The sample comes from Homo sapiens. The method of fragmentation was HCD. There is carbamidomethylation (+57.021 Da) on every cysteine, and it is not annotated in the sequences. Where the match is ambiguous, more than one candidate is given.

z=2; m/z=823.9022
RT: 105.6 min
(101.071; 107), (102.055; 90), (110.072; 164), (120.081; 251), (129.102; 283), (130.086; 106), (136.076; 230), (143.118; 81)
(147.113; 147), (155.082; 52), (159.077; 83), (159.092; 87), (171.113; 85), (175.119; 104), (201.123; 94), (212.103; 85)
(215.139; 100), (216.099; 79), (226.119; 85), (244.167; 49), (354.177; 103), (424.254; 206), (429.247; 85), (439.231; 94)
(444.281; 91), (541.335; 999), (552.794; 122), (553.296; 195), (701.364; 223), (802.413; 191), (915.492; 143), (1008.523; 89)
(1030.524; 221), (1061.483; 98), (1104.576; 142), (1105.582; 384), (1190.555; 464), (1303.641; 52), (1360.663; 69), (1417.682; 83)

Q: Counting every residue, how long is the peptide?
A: Its length is 16 residues.

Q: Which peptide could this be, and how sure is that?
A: GATGGLCDLTCPPTKV
Confidence: 99%
Alternative assignments: none found

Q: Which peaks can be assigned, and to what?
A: 101.071 (a2); 143.118 (internal GL-CO); 159.077 (internal TG); 171.113 (internal GL); 212.103 (b3-H2O); 215.139 (internal LT); 216.099 (internal TGG); 424.254 (internal PPTK); 439.231 (b6-H2O); 444.281 (y4); 541.335 (y5); 701.364 (y6); 802.413 (y7); 915.492 (y8); 1030.524 (y9); 1190.555 (y10); 1303.641 (y11); 1360.663 (y12); 1417.682 (y13)

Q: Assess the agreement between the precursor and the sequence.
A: theoretical_mz=823.8975; error=+5.7 ppm.